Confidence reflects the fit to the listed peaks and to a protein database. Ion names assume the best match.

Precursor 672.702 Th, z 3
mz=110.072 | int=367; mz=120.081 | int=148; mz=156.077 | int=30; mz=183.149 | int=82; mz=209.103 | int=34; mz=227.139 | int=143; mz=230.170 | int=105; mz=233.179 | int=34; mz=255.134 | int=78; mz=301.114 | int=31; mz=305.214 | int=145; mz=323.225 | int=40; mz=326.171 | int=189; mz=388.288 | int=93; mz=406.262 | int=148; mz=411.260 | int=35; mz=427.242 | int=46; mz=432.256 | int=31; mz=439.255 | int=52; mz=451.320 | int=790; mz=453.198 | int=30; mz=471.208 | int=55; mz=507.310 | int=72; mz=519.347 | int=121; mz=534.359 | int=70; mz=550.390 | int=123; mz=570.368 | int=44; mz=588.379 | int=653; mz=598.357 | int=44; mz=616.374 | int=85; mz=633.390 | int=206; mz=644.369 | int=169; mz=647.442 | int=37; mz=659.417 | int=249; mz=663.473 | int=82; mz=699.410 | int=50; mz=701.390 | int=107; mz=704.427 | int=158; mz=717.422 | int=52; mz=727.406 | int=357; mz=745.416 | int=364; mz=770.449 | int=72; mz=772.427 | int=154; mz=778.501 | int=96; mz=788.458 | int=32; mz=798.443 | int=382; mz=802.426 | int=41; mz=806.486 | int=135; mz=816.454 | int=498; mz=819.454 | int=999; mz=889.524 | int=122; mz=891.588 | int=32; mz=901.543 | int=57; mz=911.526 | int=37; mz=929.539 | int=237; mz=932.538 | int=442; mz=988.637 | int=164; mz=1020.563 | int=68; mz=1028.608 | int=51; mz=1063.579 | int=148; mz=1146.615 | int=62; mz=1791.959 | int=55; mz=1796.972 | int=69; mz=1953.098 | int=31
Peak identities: 451.32 y1+ +K[+304.2071], 588.38 y2+ +H, 659.42 y3+ +A, 806.49 y4+ +F, 406.26 b1+ +[+304.2071]-T, 519.35 b2+ +L, 633.39 b3+ +N, 704.43 b4+ +A, 819.45 b5+ +D, 932.54 b6+ +L, 1063.58 b7+ +M, 570.37 y2-H2O+, 889.52 y5-CH4SO+, 1020.56 y6-CH4SO+, 802.43 b5-NH3+, 1146.62 b8-CH4SO+, 209.10 internal-AH, 301.11 internal-NAD, 110.07 imm(H), 120.08 imm(F), 305.21 intact tag
Top hit: [+304.2071]-TLNADLMM[+15.9949]FAHK[+304.2071] 0.98
Modifications: a TMTpro tag on the N-terminus, oxidation on M8 and a TMTpro tag on K12
Elemental formula: C77[13C]14H148N18[15N]4O24S2
Theoretical neutral mass: 2015.0829 Da
Intensity explained: 53%
Bonds covered: 11 of 11
Protein: Laminin subunit alpha-2 (LAMA2, P24043)
Residues: 250-261
Protein's organism: Homo sapiens
Measured neutral mass: 2015.084 Da
Residues the ladder does not order: none

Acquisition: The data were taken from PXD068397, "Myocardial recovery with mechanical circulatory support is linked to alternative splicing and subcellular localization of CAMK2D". The sample was prepared from Homo sapiens. The protein sample was treated with trypsin for digestion. MS used: Q Exactive HF-X. Processing: isotope clusters collapsed and converted to charge 1; other peaks left as measured.